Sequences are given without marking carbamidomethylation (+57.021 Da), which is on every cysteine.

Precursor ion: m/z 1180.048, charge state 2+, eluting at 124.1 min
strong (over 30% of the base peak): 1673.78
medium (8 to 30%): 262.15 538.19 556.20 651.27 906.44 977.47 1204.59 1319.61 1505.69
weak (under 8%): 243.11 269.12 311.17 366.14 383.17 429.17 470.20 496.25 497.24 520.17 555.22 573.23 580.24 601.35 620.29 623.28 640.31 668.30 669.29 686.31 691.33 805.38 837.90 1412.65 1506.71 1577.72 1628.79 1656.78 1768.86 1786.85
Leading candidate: AGNADGSIPAWDGGLATNAGSVDSR
Certainty: almost certain
Could also be: none
Mods: none; Elemental formula: C97H151N31O38; Calculated monoisotopic mass: 2358.0836 Da; Backbone bonds with an ion: 13 of 24; Protein: Uncharacterized protein PA3922 (PA3922, Q9HX91); Protein positions: 46-70; Stretches of unproven order: A1-N3, A4-D5, G6-S7, P9-A10, G13-L15, G20-D23, S24-R25
Explained peaks: {"262.15": "y2 +SR", "620.29": "y6", "691.33": "y7 +A", "805.38": "y8 +N", "906.44": "y9 +T", "977.47": "y10 +A", "1204.59": "y13 +GGL", "1319.61": "y14 +D", "1505.69": "y15 +W", "1673.78": "y17 +PA", "1786.85": "y18 +I", "243.11": "b3 +AGN", "429.17": "b5 +AD", "573.23": "b7 +GS", "686.31": "b8 +I", "1656.78": "y17-NH3", "1768.86": "y18-H2O", "555.22": "b7-H2O", "556.20": "b7-NH3", "668.30": "b8-H2O", "669.29": "b8-NH3", "470.20": "internal PAWD"}

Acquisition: The sample was obtained from Pseudomonas aeruginosa PAO1. Recorded for this sample: material: cells; medium: M9 minimal medium; time: 16 h (mid-log phase). The protease used was trypsin. Note that the instrument was Q Exactive.